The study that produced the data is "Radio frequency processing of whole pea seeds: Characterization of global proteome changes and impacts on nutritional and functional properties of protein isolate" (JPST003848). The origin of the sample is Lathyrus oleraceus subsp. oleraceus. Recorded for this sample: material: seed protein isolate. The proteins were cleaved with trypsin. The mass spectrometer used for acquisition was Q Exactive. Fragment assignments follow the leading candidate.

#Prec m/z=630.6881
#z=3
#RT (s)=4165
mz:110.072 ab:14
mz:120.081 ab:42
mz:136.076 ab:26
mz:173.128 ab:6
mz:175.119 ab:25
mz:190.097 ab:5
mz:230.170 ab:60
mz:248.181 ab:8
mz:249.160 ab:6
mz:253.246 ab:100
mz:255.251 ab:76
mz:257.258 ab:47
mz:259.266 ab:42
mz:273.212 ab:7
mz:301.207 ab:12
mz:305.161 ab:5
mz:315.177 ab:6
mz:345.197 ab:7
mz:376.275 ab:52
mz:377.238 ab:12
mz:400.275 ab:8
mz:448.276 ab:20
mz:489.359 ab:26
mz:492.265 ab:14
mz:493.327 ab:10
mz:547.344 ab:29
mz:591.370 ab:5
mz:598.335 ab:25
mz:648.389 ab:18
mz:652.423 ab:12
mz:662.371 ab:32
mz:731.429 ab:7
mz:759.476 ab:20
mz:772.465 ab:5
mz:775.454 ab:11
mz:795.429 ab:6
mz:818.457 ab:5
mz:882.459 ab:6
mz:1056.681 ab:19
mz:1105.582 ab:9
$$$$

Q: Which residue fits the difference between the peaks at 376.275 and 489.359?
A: Delta = 113.084; match: leucine or isoleucine (L/I) (residue mass 113.084).

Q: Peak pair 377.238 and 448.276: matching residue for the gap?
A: Taking the difference yields 71.038, in agreement with alanine (A), residue mass 71.037.

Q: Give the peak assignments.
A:
ion	m/z
y1	376.275
y2	489.359
y3	652.423
b1	377.238
b2	448.276
b3	547.344
b4	648.389
b5	795.429
b6	882.459
b5-CH4SO	731.429
b6-CH4SO	818.457
immonium F	120.081
immonium Y	136.076
whole tag	230.170

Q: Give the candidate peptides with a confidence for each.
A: [TMT6plex]-FAVTM[Oxidation]SIDQYIK[TMT6plex] (near certain, 99%)

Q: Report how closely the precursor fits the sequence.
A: m/z (calc) = 630.6864; error = +2.7 ppm.

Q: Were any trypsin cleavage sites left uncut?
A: No missed cleavages.

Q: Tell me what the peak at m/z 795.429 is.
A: The peak at m/z 795.429 comes from b5, that is, the first 5 residues (FAVTM), charge 1+.

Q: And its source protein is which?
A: Lysine--tRNA ligase (KIW84_014071, A0A9D5GYN3, Pisum sativum), residues 92 to 103.